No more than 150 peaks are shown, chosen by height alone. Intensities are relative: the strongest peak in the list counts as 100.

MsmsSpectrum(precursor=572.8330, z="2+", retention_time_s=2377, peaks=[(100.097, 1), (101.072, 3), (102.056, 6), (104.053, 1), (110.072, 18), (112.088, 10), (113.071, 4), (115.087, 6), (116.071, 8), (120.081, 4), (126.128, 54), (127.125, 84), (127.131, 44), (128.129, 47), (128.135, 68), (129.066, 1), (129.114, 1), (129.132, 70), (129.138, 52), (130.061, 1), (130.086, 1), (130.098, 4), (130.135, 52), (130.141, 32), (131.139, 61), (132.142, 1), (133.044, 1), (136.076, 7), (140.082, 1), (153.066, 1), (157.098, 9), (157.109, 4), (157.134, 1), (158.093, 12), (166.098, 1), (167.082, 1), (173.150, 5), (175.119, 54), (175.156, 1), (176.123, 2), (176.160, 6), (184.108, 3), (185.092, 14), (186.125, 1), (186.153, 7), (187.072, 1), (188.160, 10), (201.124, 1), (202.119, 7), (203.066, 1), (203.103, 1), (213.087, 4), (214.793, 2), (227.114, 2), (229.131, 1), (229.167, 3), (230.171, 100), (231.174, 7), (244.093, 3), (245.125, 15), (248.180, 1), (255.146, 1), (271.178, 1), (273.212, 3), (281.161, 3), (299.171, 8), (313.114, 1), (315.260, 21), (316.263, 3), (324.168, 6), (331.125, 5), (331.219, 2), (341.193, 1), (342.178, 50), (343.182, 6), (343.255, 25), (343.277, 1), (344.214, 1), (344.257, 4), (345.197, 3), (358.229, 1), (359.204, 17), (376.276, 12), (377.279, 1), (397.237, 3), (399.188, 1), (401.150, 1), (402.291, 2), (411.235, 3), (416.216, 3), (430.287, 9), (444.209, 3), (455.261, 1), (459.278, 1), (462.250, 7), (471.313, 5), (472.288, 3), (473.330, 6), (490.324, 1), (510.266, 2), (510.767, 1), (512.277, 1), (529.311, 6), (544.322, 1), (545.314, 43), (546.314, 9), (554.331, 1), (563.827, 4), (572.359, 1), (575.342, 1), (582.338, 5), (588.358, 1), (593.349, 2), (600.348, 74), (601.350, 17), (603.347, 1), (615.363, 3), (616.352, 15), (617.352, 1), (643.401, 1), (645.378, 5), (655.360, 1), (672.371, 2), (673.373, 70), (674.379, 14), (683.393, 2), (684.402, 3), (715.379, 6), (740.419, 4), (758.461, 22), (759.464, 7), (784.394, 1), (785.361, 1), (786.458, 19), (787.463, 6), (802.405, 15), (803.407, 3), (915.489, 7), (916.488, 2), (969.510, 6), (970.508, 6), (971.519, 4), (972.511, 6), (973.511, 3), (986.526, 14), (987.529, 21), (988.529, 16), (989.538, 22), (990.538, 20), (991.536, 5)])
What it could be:
1) [TMT6plex]-LSDAGLPSR (confidence 99%)
PTMs: a TMT 6/10/11-plex tag on the N-terminus
Calculated mass: 1143.6451 Da
Precursor error: +5.6 ppm
Intensity explained: 78%
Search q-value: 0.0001
Protein match: Keratocan (Kera, O35367)
Taxon: Mus musculus
Measured neutral mass: 1143.651 Da
Order taken from the database: P7-S8
Peak assignments:
int(AG-28): 101.072
imm(R-17): 112.088
reporter ion: 126.128
reporter ion: 127.125
reporter ion: 127.131
reporter ion: 128.129
reporter ion: 128.135
int(AG): 129.066
imm(R): 129.114
reporter ion: 129.132
reporter ion: 129.138
reporter ion: 130.135
reporter ion: 130.141
reporter ion: 131.139
reporter ion+i: 132.142
int(PS-28): 157.098
y1-18: 157.109
y1-17: 158.093
int(PS-18): 167.082
y1: 175.119
y1+i: 176.123
int(PS): 185.092
int(DA): 187.072
int(SD): 203.066
whole tag: 230.171
whole tag+i: 231.174
int(DAG): 244.093
y2-17: 245.125
a1: 315.260
a1+i: 316.263
int(SDAG): 331.125
y3-18: 341.193
y3-17: 342.178
y3-17+i: 343.182
b1: 343.255
b1+i: 344.257
y3: 359.204
a2: 402.291
b2: 430.287
y4-17: 455.261
y4: 472.288
y5: 529.311
b3: 545.314
b3+i: 546.314
parent-18^2: 563.827
y6-18: 582.338
a4: 588.358
y6: 600.348
y6+i: 601.350
b4: 616.352
b4+i: 617.352
a5: 645.378
b5-18: 655.360
b5: 673.373
b5+i: 674.379
y7: 715.379
a6: 758.461
a6+i: 759.464
y8-18: 784.394
b6: 786.458
b6+i: 787.463
y8: 802.405
y8+i: 803.407

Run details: Sample organism: Mus musculus. Sample conditions: material: skeletal muscle. Enzyme used for proteolysis: trypsin. The mass spectrometer used for acquisition was Q Exactive HF.